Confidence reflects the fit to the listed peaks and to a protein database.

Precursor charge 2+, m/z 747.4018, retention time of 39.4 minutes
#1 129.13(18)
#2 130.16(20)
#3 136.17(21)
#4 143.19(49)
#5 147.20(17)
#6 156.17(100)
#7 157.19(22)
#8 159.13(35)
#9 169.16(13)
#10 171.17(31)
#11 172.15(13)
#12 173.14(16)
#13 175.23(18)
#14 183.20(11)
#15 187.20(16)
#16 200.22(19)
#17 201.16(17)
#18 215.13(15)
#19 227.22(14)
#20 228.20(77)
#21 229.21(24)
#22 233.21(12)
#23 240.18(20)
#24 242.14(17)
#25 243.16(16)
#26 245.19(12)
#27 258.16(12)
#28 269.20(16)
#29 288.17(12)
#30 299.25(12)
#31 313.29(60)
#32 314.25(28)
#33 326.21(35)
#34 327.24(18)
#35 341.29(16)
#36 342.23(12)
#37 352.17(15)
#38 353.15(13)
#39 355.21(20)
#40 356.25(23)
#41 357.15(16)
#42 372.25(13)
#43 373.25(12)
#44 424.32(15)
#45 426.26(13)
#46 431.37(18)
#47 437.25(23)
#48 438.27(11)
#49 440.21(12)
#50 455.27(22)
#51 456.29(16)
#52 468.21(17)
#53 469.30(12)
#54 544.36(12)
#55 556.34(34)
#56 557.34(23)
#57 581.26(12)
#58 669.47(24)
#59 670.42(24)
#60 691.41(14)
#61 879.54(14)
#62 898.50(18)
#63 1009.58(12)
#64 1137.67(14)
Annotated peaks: 156.17 is y1 +H, 269.20 is y2 +L, 326.21 is y3 +G, 455.27 is y4 +E, 556.34 is y5 +T, 669.47 is y6 +L, 171.17 is b2 +LG, 228.20 is b3 +G, 341.29 is b4 +I, 469.30 is b5 +Q, 437.25 is y4-H2O, 879.54 is y8-H2O, 143.19 is a2, 200.22 is a3, 313.29 is a4
ID: LGGIQQDILTEGLH
Match probability: 99%
Other contenders: none close
Mods: none | Chemical formula: C65H108N18O22 | Theoretical neutral mass: 1492.7886 Da | Explained intensity: 40% | From protein: Prohibitin-2 (551944, A0A7M7RB08) | Cleavage: one end was not made by the enzyme | Residues whose order the peaks leave open: L1-G2, Q6-I8

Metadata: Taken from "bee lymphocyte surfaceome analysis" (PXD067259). Organism of origin: Apis mellifera. Recorded for this sample: material: hemocytes; extract: cell-surface tryptic shaving peptides. enzyme=trypsin. Data were collected with HCD fragmentation on Orbitrap Exploris 240. Fragment tolerance: 0.5 m/z.